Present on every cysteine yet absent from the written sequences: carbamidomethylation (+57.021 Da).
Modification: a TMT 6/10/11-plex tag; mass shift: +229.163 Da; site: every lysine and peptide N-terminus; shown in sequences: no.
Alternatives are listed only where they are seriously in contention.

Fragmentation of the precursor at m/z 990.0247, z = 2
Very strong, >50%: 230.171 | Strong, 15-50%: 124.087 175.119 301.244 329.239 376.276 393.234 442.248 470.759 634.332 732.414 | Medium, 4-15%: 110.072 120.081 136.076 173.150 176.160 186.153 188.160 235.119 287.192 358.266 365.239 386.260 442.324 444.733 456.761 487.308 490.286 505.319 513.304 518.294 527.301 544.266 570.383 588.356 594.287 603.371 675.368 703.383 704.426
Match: VLQE(me)NSPTFSDLTER
Match probability: 0.30
Alternative assignments: VLQENSPTFSD(me)LTER - 0.05; something else - 0.65
These differ only in where the modification sits.
Observed mass: 1978.035 Da
Annotation, taking the likeliest candidate: imm F at 120.081; y(1) at 175.119; intact tag at 230.171; a(1) at 301.244; b(1) at 329.239; b(2) at 442.324; y(4) at 518.294; b(3) at 570.383

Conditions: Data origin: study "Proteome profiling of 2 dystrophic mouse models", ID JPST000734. Sample origin: Mus musculus. Conditions of this sample: strain: C57BL/6 background; material: tibialis anterior muscle; health: mixed: healthy and Duchenne muscular dystrophy models; multiplexed genotypes: wild type, mdx, mdx52 (3 mice each); fraction: IEF fraction 43. Proteins were subjected to digestion with trypsin. Mass spectrometer: Q Exactive. Fragmentation method: HCD.